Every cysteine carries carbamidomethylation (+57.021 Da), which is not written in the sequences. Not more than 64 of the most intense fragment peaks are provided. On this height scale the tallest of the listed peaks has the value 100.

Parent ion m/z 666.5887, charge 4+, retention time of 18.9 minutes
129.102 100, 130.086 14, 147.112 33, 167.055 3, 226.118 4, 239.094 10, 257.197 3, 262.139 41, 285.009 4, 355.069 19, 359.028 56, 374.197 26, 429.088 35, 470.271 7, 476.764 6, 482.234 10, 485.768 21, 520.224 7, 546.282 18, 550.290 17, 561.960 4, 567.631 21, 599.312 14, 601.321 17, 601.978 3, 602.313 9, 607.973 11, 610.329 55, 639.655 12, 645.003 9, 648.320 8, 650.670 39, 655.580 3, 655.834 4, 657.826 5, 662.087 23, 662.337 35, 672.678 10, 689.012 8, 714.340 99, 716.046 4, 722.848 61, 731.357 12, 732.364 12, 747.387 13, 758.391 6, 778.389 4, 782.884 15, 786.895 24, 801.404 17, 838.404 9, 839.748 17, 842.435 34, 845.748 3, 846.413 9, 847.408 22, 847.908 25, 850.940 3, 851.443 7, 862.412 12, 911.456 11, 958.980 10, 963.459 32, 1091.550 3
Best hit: ARIEEDKKETEDKKTDVKEEDK, very strong
Chemical formula: C110H187N31O45
Calculated monoisotopic mass: 2662.3297 Da
Error: -1.5 ppm
Explained intensity: 82%
Cleavages seen: 17 of 21
Organism: Homo sapiens
Residues the ladder does not order: A1-E4, E11-D12
Marked peaks: y1 (147.11) | y2 (262.14) | y4 (520.22) | y5 (648.32) | y6 (747.39) | y6^2+ (374.20) | y7 (862.41) | y8 (963.46) | y8^2+ (482.23) | y9 (1091.55) | y9^2+ (546.28) | y10^2+ (610.33) | y12^2+ (732.36) | y13^2+ (782.88) | y14^2+ (847.41) | y15^2+ (911.46) | y15^3+ (607.97) | y16^3+ (650.67) | y17^3+ (689.01) | b4 (470.27) | b5 (599.31) | b6 (714.34) | b7 (842.44) | b8^2+ (485.77) | b9^2+ (550.29) | b12^2+ (722.85) | b13^2+ (786.90) | b14^2+ (850.94) | b14^3+ (567.63) | b16^2+ (958.98) | b16^3+ (639.66) | b17^3+ (672.68) | b19^3+ (758.39) | b20^3+ (801.40) | b21^3+ (839.75) | y1-H2O (129.10) | y1-NH3 (130.09) | y14-H2O^2+ (838.40) | b8-H2O^2+ (476.76) | b13-NH3^2+ (778.39) | p-H2O^4+ (662.09) | p-NH3^4+ (662.34) | int. KK (257.20) | y14^2+ M+1 (847.91)

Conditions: The analysed material came from Homo sapiens. Conditions of this sample: method: strong cation exchange fractionation; extract: strong cation exchange peptide fraction; fraction: SCX fraction 5. Cleaved with trypsin. Precursor fragmentation: HCD.